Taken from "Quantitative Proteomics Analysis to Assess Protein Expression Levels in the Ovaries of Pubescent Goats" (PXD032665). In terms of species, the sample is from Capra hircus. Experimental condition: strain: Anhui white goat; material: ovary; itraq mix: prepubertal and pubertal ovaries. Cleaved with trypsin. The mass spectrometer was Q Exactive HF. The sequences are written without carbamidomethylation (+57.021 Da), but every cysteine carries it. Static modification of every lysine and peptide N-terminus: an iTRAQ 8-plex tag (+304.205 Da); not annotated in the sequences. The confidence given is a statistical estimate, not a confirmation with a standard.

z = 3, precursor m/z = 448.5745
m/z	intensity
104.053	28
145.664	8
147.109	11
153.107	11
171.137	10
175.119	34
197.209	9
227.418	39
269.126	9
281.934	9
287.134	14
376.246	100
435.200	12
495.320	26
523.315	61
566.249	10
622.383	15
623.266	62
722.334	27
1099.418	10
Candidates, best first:
1. AFVVGMMER 0.99
Formula: C52[13C]7H98N15[15N]O15S2; Precursor error: -2.0 ppm; Share of listed intensity explained: 77%; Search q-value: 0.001; Measured neutral mass: 1342.702 Da
Ions assigned: {"b1": 376.246, "y5": 623.266, "b2": 523.315, "y1": 175.119, "immonium M": 104.053, "y6": 722.334, "a2": 495.320, "b3": 622.383, "y2-NH3": 287.134, "y3": 435.200, "y4": 566.249}